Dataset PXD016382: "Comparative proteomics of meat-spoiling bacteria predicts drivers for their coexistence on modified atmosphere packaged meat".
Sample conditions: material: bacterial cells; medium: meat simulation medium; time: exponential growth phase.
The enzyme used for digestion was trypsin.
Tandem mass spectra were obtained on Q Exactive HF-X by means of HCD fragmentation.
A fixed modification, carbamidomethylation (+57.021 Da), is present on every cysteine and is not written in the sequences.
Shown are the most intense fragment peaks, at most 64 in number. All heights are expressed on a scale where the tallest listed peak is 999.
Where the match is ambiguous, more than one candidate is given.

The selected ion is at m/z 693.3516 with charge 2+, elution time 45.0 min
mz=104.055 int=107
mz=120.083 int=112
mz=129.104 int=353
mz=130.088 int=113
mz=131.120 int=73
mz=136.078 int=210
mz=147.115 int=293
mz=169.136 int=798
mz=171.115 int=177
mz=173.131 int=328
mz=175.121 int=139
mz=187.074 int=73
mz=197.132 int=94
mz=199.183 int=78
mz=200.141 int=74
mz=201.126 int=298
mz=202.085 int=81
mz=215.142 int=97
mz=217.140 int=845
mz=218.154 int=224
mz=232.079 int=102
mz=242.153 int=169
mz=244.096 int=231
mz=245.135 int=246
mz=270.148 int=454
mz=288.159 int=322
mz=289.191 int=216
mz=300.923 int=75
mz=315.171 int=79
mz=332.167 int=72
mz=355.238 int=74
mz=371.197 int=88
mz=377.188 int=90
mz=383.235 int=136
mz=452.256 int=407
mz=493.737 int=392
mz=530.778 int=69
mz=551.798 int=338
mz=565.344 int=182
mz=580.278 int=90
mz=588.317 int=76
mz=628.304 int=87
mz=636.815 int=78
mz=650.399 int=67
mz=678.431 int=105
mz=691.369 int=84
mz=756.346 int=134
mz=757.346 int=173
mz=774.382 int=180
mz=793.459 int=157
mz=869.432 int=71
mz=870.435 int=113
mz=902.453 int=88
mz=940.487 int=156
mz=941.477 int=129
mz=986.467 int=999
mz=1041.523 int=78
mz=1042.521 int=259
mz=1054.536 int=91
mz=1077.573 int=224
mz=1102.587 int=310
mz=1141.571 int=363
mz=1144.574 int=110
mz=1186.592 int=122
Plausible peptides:
- LMSNM[+15.9949]DLIYAAK | near certain, 99%
Modified residues: oxidation on M5 | Formula: C60H100N14O19S2 | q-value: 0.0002 | Observed mass: 1384.689 Da
Assigned peaks: 147.115 y1, 218.154 y2, 289.191 y3, 452.256 y4, 565.344 y5, 678.431 y6, 793.459 y7, 940.487 y8, 1054.536 y9, 1141.571 y10, 636.815 y11++, 245.135 b2, 332.167 b3, 129.104 y1-H2O, 130.088 y1-NH3, 200.141 y2-H2O, 201.126 y2-NH3, 1077.573 y10-CH4SO, 628.304 y11-NH3++, 217.140 a2, 104.055 imm(M), 136.078 imm(Y)
Another precursor seems to contribute: DAGVTAIGYETMR [z=2] - 175.121 y1, 187.074 b2, 244.096 b3, 756.346 y6, 869.432 y7, 1041.523 y9